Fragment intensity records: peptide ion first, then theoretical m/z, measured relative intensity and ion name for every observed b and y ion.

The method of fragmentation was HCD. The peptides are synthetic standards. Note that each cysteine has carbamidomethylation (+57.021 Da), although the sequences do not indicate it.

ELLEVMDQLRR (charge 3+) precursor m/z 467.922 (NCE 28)
• 175.119 49 <y1>
• 222.656 2 <y3++>
• 243.134 179 <b2>
• 286.685 148 <y4++>
• 344.198 52 <y5++>
• 356.218 7 <b3>
• 409.719 325 <y6++>
• 444.304 4 <y3>
• 459.253 783 <y7++>
• 523.774 999 <y8++>
• 572.363 20 <y4>
• 580.316 815 <y9++>
• 636.858 43 <y10++>
• 687.390 4 <y5>
• 818.430 3 <y6>

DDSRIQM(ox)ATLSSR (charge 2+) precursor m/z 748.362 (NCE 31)
• 175.119 53 <y1>
• 231.061 8 <b2>
• 262.151 9 <y2>
• 349.183 27 <y3>
• 462.267 14 <y4>
• 474.194 13 <b4>
• 563.315 22 <y5>
• 633.335 999 <y11++>
• 634.352 35 <y6>
• 690.849 183 <y12++>
• 715.337 24 <b6>
• 781.387 9 <y7>
• 1022.530 26 <y9>
• 1147.541 28 <b10>

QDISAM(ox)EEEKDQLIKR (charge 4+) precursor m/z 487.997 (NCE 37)
• 175.119 910 <y1>
• 208.653 57 <y3++>
• 244.093 312 <b2>
• 265.195 64 <y4++>
• 303.214 733 <y2>
• 329.224 130 <y5++>
• 357.177 126 <b3>
• 386.737 110 <y6++>
• 416.298 999 <y3>
• 429.902 11 <y10+++>
• 444.209 15 <b4>
• 450.785 369 <y7++>
• 478.913 162 <y11+++>
• 502.592 111 <y12+++>
• 515.306 358 <y8++>
• 529.382 569 <y4>
• 531.603 64 <y13+++>
• 569.298 15 <y14+++>
• 579.828 344 <y9++>
• 644.349 629 <y10++>
• 657.441 619 <y5>
• 662.281 16 <b6>
• 717.867 406 <y11++>
• 753.385 84 <y12++>
• 772.468 719 <y6>
• 796.901 142 <y13++>
• 900.562 222 <y7>
• 1029.605 169 <y8>
• 1158.648 86 <y9>
• 1287.690 44 <y10>

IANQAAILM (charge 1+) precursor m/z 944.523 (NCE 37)
• 150.058 88 <y1>
• 185.128 999 <b2>
• 263.142 174 <y2>
• 299.171 820 <b3>
• 427.230 611 <b4>
• 498.267 892 <b5>
• 569.304 557 <b6>
• 682.388 79 <b7>

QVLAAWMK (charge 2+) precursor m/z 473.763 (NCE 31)
• 147.113 255 <y1>
• 228.134 95 <b2>
• 278.153 403 <y2>
• 341.218 12 <b3>
• 360.199 42 <y6++>
• 464.233 259 <y3>
• 535.270 460 <y4>
• 606.307 734 <y5>
• 719.391 999 <y6>
• 818.459 50 <y7>

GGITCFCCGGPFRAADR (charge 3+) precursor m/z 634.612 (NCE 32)
• 115.050 10 <b2>
• 175.119 435 <y1>
• 228.134 146 <b3>
• 329.182 130 <b4>
• 361.183 23 <y3>
• 416.725 37 <y7++>
• 432.220 35 <y4>
• 445.236 40 <y8++>
• 473.746 106 <y9++>
• 553.762 152 <y10++>
• 633.777 465 <y11++>
• 707.311 894 <y12++>
• 735.390 46 <y6>
• 787.326 778 <y13++>
• 837.850 999 <y14++>

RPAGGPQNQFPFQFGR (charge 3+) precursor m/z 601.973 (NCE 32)
• 175.119 30 <y1>
• 220.124 6 <b5++>
• 232.140 22 <y2>
• 254.161 22 <b2>
• 268.651 35 <b6++>
• 325.198 27 <b3>
• 332.680 76 <b7++>
• 376.198 156 <y6++>
• 379.209 54 <y3>
• 382.220 21 <b4>
• 389.701 137 <b8++>
• 439.241 221 <b5>
• 449.732 24 <y7++>
• 453.731 165 <b9++>
• 507.267 73 <y4>
• 513.761 5 <y8++>
• 527.265 81 <b10++>
• 536.294 10 <b6>
• 570.783 7 <y9++>
• 654.336 111 <y5>
• 664.353 198 <b7>
• 751.389 999 <y6>
• 778.395 96 <b8>
• 898.457 168 <y7>
• 906.454 140 <b9>
• 1026.516 50 <y8>
• 1053.522 52 <b10>
• 1140.558 22 <y9>

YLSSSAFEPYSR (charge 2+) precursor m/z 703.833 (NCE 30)
• 175.119 57 <y1>
• 262.151 29 <y2>
• 277.155 333 <b2>
• 364.187 74 <b3>
• 425.214 9 <y3>
• 522.267 419 <y4>
• 538.251 13 <b5>
• 651.310 181 <y5>
• 798.378 355 <y6>
• 869.415 248 <y7>
• 956.447 245 <y8>
• 1043.479 285 <y9>
• 1130.511 999 <y10>
• 1243.595 42 <y11>

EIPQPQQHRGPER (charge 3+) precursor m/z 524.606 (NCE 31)
• 175.119 32 <y1>
• 243.134 43 <b2>
• 376.202 5 <y6++>
• 440.231 16 <y7++>
• 458.236 12 <y4>
• 504.260 13 <y8++>
• 552.786 999 <y9++>
• 616.816 80 <y10++>
• 634.828 22 <b11++>
• 665.342 904 <y11++>
• 751.396 17 <y6>
• 1104.566 3 <y9>

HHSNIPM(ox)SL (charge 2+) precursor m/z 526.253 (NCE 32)
• 110.071 77 <imm(H)>
• 132.102 65 <y1>
• 219.134 171 <y2>
• 238.604 18 <b4++>
• 275.125 329 <b2>
• 295.146 47 <b5++>
• 343.672 172 <b6++>
• 362.157 24 <b3>
• 366.169 93 <y3>
• 417.190 77 <b7++>
• 463.222 482 <y4>
• 476.200 173 <b4>
• 576.306 12 <y5>
• 589.284 999 <b5>
• 686.337 28 <b6>
• 833.372 82 <b7>
• 920.404 22 <b8>